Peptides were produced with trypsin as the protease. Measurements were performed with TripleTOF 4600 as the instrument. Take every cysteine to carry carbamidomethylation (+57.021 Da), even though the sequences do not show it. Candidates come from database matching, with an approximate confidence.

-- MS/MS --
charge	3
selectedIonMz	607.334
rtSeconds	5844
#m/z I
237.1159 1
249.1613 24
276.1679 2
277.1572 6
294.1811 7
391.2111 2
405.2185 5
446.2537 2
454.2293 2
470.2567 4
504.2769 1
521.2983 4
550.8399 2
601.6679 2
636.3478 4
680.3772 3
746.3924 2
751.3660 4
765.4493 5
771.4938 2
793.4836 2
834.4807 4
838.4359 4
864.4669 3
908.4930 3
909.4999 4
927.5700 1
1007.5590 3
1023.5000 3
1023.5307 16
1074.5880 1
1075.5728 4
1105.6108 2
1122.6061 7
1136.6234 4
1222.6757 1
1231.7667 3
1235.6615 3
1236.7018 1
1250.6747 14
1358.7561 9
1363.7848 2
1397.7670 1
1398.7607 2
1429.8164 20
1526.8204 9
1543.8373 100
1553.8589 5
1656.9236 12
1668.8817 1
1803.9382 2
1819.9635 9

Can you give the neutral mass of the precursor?
That works out to 1818.980 Da: (m/z − 1.00728) × 3.

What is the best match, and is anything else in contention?
YLNAQRPLLDDVQFK
Probability: 99%

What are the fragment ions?
294.1811: y2 | 521.2983: y4 | 636.3478: y5 | 751.3660: y6 | 864.4669: y7 | 1074.5880: y9 | 1358.7561: y11 | 1429.8164: y12 | 1543.8373: y13 | 1656.9236: y14 | 277.1572: b2 | 746.3924: b6 | 1398.7607: b12 | 1526.8204: b13 | 405.2185: y3-17 | 504.2769: y4-17 | 470.2567: b8-17^2 | 249.1613: a2 | 601.6679: precursor-17^3

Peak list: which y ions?
y2, y4, y5, y6, y7, y9, y11, y12, y13 and y14.